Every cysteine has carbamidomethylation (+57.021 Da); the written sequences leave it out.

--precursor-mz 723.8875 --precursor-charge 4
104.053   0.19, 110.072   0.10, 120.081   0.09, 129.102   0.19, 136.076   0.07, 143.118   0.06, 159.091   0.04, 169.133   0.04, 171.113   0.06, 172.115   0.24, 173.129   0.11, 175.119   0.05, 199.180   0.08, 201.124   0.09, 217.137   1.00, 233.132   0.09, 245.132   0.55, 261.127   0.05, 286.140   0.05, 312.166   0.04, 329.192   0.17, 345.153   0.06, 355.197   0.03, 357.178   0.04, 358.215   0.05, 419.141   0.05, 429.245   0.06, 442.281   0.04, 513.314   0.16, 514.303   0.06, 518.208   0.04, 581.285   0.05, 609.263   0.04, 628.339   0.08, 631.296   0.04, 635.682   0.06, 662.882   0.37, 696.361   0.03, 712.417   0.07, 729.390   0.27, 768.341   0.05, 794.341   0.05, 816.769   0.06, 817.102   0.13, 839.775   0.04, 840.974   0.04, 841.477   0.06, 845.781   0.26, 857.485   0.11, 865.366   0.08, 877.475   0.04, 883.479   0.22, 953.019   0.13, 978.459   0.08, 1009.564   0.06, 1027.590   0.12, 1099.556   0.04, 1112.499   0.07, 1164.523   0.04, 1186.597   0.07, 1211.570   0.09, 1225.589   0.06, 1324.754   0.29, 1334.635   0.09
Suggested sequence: MLISSEDVLHSWAVPSLGLKTDAIPGR - 99%
Theoretical neutral mass: 2891.5215 Da
Share of listed intensity explained: 73%
Bond coverage: 16 of 26
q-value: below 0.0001
Ions assigned: 175.119: y1 +R, 329.192: y3 +PG, 442.281: y4 +I, 513.314: y5 +A, 628.339: y6 +D, 729.390: y7 +T, 857.485: y8 +K, 429.245: y8^2, 1027.590: y10 +GL, 514.303: y10^2, 1324.754: y13 +PSL, 662.882: y13^2, 712.417: y14^2 +V, 840.974: y16^2 +WA, 953.019: y18^2 +HS, 635.682: y18^3, 1009.564: y19^2 +L, 816.769: y23^3, 845.781: y24^3 +S, 883.479: y25^3 +I, 245.132: b2 +ML, 358.215: b3 +I, 312.166: y3-NH3, 217.137: a2, 143.118: internal-AV-CO, 171.113: internal-AV, 173.129: internal-IS-CO, 201.124: internal-IS, 345.153: internal-SWA, 355.197: internal-AVPS, 419.141: internal-SSED, 104.053: M immonium, 110.072: H immonium, 159.091: W immonium, 817.102: y23^3 isotope, 841.477: y16^2 isotope

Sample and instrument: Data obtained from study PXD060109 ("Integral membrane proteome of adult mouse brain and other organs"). The sample was sourced from Mus musculus. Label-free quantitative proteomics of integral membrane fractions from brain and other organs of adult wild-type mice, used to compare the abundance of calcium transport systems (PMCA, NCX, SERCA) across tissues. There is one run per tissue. Sample conditions: genotype: wild type; material: kidney; extract: integral membrane fraction (carbonate-extracted); time: adult. Proteins were cut into peptides with trypsin.